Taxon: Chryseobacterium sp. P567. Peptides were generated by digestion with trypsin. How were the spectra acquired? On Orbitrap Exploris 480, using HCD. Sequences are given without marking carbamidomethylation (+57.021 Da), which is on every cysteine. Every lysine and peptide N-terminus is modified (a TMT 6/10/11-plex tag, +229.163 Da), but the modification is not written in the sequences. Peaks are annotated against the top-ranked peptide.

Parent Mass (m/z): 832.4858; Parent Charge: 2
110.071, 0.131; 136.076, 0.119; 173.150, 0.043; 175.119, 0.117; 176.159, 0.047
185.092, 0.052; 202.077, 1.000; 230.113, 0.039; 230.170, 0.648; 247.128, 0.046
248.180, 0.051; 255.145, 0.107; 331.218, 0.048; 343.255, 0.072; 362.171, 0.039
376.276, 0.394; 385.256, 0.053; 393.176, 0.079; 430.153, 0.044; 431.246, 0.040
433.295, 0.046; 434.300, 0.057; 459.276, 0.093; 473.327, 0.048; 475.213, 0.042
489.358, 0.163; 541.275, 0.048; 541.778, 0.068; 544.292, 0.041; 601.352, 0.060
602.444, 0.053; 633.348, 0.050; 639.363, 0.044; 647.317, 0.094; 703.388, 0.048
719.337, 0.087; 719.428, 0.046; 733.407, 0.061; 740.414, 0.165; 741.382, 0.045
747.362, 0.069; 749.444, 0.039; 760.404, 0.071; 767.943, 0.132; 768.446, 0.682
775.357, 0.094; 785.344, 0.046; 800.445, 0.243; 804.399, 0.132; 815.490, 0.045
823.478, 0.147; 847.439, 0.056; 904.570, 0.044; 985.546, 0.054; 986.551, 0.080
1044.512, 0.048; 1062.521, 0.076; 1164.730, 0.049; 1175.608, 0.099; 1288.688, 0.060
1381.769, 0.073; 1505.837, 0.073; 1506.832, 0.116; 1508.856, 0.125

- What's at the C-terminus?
  Lysine, i.e. K.

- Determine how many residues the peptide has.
  Length: 11 residues.

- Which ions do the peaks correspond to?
  376.276 = y1, 489.358 = y2, 602.444 = y3, 904.570 = y6, 431.246 = b2, 647.317 = b4, 760.404 = b5, 847.439 = b6, 1062.521 = b8, 1175.608 = b9, 1288.688 = b10, 1044.512 = b8-18, 823.478 = precursor-18^2, 230.170 = whole tag

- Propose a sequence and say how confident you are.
  SNSELSSQILK - confident

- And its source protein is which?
  Chaperone protein HtpG (htpG, A0A411DU22, Chryseobacterium indologenes), residues 577 to 587.